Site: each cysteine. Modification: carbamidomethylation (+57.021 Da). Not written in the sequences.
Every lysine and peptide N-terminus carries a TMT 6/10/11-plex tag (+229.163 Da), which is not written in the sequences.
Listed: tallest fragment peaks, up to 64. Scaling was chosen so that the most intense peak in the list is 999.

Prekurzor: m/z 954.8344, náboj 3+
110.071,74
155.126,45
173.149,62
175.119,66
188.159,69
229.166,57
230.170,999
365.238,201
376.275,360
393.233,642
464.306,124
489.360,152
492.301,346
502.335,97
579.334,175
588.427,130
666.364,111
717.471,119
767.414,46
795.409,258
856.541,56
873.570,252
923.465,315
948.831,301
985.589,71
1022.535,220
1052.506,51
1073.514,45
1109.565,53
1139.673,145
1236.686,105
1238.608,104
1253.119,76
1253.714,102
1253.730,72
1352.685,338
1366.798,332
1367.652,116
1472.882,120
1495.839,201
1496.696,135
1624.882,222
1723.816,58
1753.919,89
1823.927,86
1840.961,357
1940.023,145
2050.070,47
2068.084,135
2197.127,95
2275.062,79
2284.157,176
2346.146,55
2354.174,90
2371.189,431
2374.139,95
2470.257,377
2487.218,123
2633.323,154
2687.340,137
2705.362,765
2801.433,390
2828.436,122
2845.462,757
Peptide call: YVSSEQVSEEEINHEREVLK [almost certain, 99%]
Elemental formula: C118[13C]8H202N30[15N]2O43; Monoisotopic mass: 2861.4813 Da; Protein match: Elongation factor Ts (tsf, P64054); Location: 192-211; Observed mass: 2861.481 Da
What each peak is:
110.071,74 imm H
155.126,45 ?
173.149,62 ?
175.119,66 ?
188.159,69 ?
229.166,57 ?
230.170,999 whole tag
365.238,201 a1
376.275,360 y1
393.233,642 b1
464.306,124 a2
489.360,152 y2
492.301,346 b2
502.335,97 ?
579.334,175 b3
588.427,130 y3
666.364,111 b4
717.471,119 y4
767.414,46 a5
795.409,258 b5
856.541,56 y5-NH3
873.570,252 y5
923.465,315 b6
948.831,301 precursor-H2O^3+
985.589,71 y6-NH3
1022.535,220 b7
1052.506,51 ?
1073.514,45 b16^2+
1109.565,53 b8
1139.673,145 y7
1236.686,105 y8-NH3
1238.608,104 b9
1253.119,76 ?
1253.714,102 y8
1253.730,72 ?
1352.685,338 ?
1366.798,332 y9
1367.652,116 b10
1472.882,120 ?
1495.839,201 y10
1496.696,135 b11
1624.882,222 y11
1723.816,58 b13
1753.919,89 y12
1823.927,86 y13-NH3
1840.961,357 y13
1940.023,145 y14
2050.070,47 y15-H2O
2068.084,135 y15
2197.127,95 y16
2275.062,79 b17
2284.157,176 y17
2346.146,55 a18
2354.174,90 y18-NH3
2371.189,431 y18
2374.139,95 b18
2470.257,377 y19
2487.218,123 b19
2633.323,154 ?
2687.340,137 ?
2705.362,765 ?
2801.433,390 ?
2828.436,122 ?
2845.462,757 ?

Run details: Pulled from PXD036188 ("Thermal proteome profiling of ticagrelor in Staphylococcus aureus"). Material from Staphylococcus aureus was analysed. The sample: tmt mix: ticagrelor doses and temperatures (2D thermal proteome profiling). The proteins had been digested by trypsin. Data acquired on Q Exactive.